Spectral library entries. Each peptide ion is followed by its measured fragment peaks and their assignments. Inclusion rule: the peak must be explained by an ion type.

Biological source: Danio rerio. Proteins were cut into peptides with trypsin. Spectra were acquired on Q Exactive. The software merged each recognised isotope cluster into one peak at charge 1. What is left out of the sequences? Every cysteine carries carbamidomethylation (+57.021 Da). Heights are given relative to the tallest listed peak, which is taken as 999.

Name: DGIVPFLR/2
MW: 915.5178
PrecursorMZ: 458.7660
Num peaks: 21
120.081 45 imm(F)
143.118 12 internal-GI-CO
145.060 17 a2
158.092 12 y1-NH3
171.112 15 internal-GI
173.055 40 b2
175.119 124 y1
197.128 18 internal-VP
217.134 49 internal-PF-CO
245.129 49 internal-PF
258.145 142 a3
271.177 19 y2-NH3
286.140 308 b3
358.212 15 internal-PFL
418.246 13 y3-NH3
435.271 26 y3
515.298 46 y4-NH3
532.324 999 y4
614.364 17 y5-NH3
631.391 369 y5
744.479 10 y6
Estimated confidence: 99%

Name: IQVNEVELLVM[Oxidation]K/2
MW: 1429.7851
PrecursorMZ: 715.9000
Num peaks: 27
101.071 127 imm(Q)
102.055 88 imm(E)
129.102 290 y1-H2O
130.086 109 y1-NH3
147.113 244 y1
214.155 54 a2
225.123 267 b2-NH3
230.149 86 y2-CH4SO
242.150 999 b2
294.148 291 y2
325.151 40 internal-VNE-H2O
329.217 52 y3-CH4SO
341.219 65 b3
343.160 116 internal-VNE
393.216 238 y3
442.300 56 y4-CH4SO
472.204 55 internal-NEVE
506.299 124 y4
584.309 44 b5
619.380 91 y5
748.426 128 y6
783.497 61 y7-CH4SO
847.491 103 y7
1090.578 229 y9
1125.654 133 y10-CH4SO
1189.649 242 y10
1299.690 50 y11-H2O
Estimated confidence: 99%

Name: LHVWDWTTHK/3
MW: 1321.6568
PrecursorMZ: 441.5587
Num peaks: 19
101.108 67 imm(K)
110.072 507 imm(H)
129.102 386 y1-H2O
130.086 260 y1-NH3
147.113 464 y1
159.091 999 imm(W)
223.155 98 a2
251.151 743 b2
266.161 113 y2-H2O
284.171 228 y2
340.160 67 internal-TTH
350.218 304 b3
385.218 180 y3
486.268 364 y4
538.239 97 internal-HVWD
651.322 182 b5
655.320 68 y5-NH3
672.345 121 y5
787.371 265 y6
Estimated confidence: 99%

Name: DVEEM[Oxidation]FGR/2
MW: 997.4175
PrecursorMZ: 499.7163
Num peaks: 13
102.055 89 imm(E)
120.081 110 imm(F)
175.119 210 y1
187.108 999 a2
215.102 151 b2
232.140 112 y2
379.208 121 y3
462.247 59 y4-CH4SO
526.242 44 y4
591.287 118 y5-CH4SO
655.286 108 y5
720.330 356 y6-CH4SO
784.321 214 y6
Estimated confidence: 99%